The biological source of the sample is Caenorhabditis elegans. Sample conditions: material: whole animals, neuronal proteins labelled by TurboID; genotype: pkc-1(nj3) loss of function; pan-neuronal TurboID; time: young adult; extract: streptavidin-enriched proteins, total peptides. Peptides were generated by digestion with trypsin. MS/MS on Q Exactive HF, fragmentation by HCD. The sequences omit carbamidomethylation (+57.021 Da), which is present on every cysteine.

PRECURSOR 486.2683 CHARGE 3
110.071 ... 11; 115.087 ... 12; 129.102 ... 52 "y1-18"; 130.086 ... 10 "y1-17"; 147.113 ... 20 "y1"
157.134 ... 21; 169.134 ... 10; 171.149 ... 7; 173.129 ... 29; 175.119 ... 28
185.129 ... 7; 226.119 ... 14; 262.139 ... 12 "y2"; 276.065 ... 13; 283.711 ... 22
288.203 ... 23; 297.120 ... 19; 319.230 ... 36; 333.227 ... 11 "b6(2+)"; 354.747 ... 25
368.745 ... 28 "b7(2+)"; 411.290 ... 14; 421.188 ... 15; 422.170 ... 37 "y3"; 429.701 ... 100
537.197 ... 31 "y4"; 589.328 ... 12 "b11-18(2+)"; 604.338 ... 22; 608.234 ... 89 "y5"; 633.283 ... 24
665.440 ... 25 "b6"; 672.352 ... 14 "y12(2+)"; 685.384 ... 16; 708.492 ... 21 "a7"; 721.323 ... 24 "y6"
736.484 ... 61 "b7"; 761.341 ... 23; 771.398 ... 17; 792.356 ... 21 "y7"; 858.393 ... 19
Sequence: LKRPVAAIADCDK
ID confidence: 0.99
Competing matches: none in contention
Mods: only the fixed ones; Precursor mass error: -2.5 ppm; Explained intensity: 47%; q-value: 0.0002; Source protein: STI1 domain-containing protein (hip-1, G5EE04); Organism: Caenorhabditis elegans; Observed mass: 1455.783 Da